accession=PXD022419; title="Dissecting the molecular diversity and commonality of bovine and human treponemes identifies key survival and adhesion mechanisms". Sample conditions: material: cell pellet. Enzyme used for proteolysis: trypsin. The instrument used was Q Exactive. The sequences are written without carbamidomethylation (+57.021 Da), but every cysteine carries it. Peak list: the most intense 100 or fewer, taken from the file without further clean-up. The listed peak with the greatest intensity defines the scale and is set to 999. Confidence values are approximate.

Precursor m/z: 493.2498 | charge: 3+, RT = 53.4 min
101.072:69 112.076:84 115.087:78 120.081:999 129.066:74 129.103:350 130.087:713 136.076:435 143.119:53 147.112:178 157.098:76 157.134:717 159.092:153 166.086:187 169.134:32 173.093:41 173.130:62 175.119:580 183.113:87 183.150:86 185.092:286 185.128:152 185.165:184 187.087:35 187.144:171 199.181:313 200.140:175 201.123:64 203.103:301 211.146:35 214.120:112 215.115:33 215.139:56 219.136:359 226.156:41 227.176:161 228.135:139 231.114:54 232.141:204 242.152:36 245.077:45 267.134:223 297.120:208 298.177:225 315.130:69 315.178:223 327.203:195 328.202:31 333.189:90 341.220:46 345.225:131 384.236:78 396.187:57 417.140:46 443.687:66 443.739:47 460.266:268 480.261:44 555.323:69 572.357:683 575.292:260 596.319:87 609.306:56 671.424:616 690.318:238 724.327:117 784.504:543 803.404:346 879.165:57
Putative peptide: EGQVQIVDEFTGR
Estimated confidence: 0.99
Could also be: none found
Chemical formula: C63H100N18O23
Calculated monoisotopic mass: 1476.7209 Da
Precursor mass error: +4.5 ppm
Matched intensity: 21%
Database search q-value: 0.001
Source protein: Protein translocase subunit SecA (secA, A0AA87NRB2)
Protein positions: 337-349
Order not fixed by the main ion series: E1-Q3, V4-V7
Explained peaks: imm. F = 120.081, y(1) = 175.119, y(3)-H2O = 315.178, b(3)-H2O = 297.120, y(2) = 232.141, y(6) = 724.327, y(3) = 333.189, imm. Q = 101.072, b(3) = 315.130, b(4)-H2O = 396.187, y(5) = 609.306, internal VQI = 341.220, y(4) = 480.261, y(2)-NH3 = 215.115